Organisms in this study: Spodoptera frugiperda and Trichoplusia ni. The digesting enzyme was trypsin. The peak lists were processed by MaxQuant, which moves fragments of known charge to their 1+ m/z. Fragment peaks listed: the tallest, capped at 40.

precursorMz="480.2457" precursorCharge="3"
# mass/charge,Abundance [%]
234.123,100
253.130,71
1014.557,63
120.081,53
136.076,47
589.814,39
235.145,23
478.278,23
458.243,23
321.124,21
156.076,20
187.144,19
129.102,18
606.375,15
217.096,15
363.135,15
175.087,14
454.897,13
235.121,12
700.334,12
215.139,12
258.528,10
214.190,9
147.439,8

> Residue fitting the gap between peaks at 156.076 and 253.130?
Gap of 97.054 observed, consistent with residue mass 97.053 for proline (P).

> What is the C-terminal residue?
H, histidine.

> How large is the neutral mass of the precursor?
(m/z − 1.00728) × 3 = 1437.715 Da.

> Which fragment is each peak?
156.076 = y1 +H; 253.130 = y2 +P; 478.278 = y4 +PK; 606.375 = y5 +K; 458.243 = y8^2 +DGH; 1014.557 = y9 +V; 235.121 = y2-18; 234.123 = a2; 120.081 = Imm-F; 136.076 = Imm-Y

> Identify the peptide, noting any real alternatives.
NFYVDGHKPKPH
Confidence: secure

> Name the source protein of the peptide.
SFRICE_016891 (SFRICE_016891, A0A2H1WER5, Spodoptera frugiperda), residues 156 to 167 (other genes whose proteins hold it: 2).

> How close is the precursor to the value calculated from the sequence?
By calculation the m/z is 480.2457, which means an error of 0.0 ppm.

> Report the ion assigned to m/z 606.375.
The peak at m/z 606.375 belongs to y5, i.e. the last 5 residues (KPKPH), charge 1+.

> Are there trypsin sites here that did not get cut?
There are none.